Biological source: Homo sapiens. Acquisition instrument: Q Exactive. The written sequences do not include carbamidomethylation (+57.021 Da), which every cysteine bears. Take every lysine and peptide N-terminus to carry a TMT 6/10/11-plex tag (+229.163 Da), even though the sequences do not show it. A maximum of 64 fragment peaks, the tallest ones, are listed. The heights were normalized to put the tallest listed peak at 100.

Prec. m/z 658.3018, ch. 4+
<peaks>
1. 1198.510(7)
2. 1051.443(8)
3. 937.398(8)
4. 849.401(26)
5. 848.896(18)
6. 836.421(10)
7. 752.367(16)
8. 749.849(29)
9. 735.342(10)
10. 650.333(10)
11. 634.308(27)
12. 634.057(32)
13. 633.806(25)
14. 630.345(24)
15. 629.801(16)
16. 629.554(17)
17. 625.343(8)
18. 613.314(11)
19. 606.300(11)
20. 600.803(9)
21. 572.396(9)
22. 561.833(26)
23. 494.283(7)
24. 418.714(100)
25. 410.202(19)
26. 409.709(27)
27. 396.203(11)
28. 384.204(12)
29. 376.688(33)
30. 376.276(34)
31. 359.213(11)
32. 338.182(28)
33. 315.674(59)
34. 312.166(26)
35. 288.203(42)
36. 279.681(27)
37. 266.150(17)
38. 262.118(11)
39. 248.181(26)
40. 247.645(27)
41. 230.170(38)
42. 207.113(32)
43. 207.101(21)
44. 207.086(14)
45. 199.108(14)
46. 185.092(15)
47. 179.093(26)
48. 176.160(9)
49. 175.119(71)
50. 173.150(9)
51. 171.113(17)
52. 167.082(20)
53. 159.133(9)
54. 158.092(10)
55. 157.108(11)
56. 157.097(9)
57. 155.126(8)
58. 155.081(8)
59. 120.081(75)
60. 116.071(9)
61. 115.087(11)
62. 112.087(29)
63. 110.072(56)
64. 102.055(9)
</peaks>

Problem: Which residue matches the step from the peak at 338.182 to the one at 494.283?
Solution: A difference of 156.101 is observed; it matches arginine (R), residue mass 156.101.

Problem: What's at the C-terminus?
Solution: Residue: arginine (R).

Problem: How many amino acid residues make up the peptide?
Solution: A total of 19 residues.

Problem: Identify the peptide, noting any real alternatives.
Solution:
* ERDHS[+79.9663]PTPSVFNSDEERYR 98%

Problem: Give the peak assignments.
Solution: 102.055 (imm E), 110.072 (imm H), 112.087 (imm R-NH3), 120.081 (imm F), 157.097 (internal-PS-CO), 157.108 (y1-H2O), 158.092 (y1-NH3), 167.082 (internal-PS-H2O), 171.113 (internal-PT-CO), 175.119 (y1), 185.092 (internal-PS), 199.108 (internal-PT), 230.170 (whole tag), 247.645 (y3++), 262.118 (internal-FN), 312.166 (y4++), 315.674 (b3++), 338.182 (y2), 359.213 (b1), 376.688 (y5++), 384.204 (b4++), 418.714 (b5-H3PO4++), 494.283 (y3), 606.300 (y4-NH3), 613.314 (b3-NH3), 630.345 (b3), 633.806 (p-H3PO4++++), 634.057 (p-H3PO4++++ 13C), 634.308 (p-H3PO4++++ 13C2), 735.342 (y5-NH3), 749.849 (y12++), 752.367 (y5), 836.421 (b5-H3PO4), 848.896 (y14++), 849.401 (y14++ 13C), 937.398 (y7-NH3), 1051.443 (y8-NH3), 1198.510 (y9-NH3)

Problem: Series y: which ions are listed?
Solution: y1, y2, y3, y4, y5, y12 and y14.

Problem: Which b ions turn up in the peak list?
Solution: b1, b3 and b4.

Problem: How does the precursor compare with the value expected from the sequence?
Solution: The calculated value is m/z 658.3013, and the resulting error is +0.8 ppm.